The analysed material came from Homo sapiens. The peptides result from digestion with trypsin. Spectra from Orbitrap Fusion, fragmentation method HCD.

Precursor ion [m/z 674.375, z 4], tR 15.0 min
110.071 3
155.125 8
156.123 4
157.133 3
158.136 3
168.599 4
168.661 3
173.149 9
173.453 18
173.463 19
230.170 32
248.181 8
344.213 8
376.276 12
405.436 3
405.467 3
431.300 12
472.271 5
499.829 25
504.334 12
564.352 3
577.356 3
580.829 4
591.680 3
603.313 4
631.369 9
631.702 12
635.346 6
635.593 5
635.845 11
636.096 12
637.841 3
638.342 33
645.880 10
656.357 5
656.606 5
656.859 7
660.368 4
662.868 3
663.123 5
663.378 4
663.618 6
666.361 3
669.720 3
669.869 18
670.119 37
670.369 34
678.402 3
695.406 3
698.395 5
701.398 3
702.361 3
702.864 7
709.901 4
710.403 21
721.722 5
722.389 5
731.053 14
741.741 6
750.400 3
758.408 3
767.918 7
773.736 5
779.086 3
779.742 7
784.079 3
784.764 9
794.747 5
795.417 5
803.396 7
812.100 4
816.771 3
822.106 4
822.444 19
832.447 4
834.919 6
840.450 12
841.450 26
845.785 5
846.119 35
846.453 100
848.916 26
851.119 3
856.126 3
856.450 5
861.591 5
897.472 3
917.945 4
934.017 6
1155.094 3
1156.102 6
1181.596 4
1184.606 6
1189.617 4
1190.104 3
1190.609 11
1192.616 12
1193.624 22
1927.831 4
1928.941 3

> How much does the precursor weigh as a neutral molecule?
A neutral mass of 2693.471 Da follows from (m/z − 1.00728) × 4.

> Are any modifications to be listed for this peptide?
Yes, it carries a TMT 6/10/11-plex tag on the N-terminus, a TMT 6/10/11-plex tag on K6, a TMT 6/10/11-plex tag on K12 and a TMT 6/10/11-plex tag on K14.

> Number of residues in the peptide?
Its length is 14 residues.

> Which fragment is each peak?
  376.28 y1
  504.33 y2
  861.59 y3
  431.30 y3(2+)
  499.83 y4(2+)
  564.35 y5(2+)
  645.88 y6(2+)
  710.40 y7(2+)
  767.92 y8(2+)
  631.37 y9(3+)
  741.74 y12(3+)
  344.21 b1
  472.27 b2
  603.31 b3
  803.40 b5
  580.83 b6(2+)
  638.34 b7(2+)
  702.86 b8(2+)
  848.92 b10(2+)
  731.05 b12(3+)
  773.74 b13(3+)
  701.40 y7-18(2+)
  669.87 precursor-18(4+)
  670.12 precursor-17(4+)
  110.07 H immonium
  230.17 whole tag
  631.70 y9(3+) M+1
  670.37 precursor-17(4+) M+1

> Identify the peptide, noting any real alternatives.
(+229.16)-NQMAEK(+229.16)DEYEHK(+229.16)QK(+229.16) - confident

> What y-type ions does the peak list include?
y1, y2, y3, y4, y5, y6, y7, y8, y9 and y12.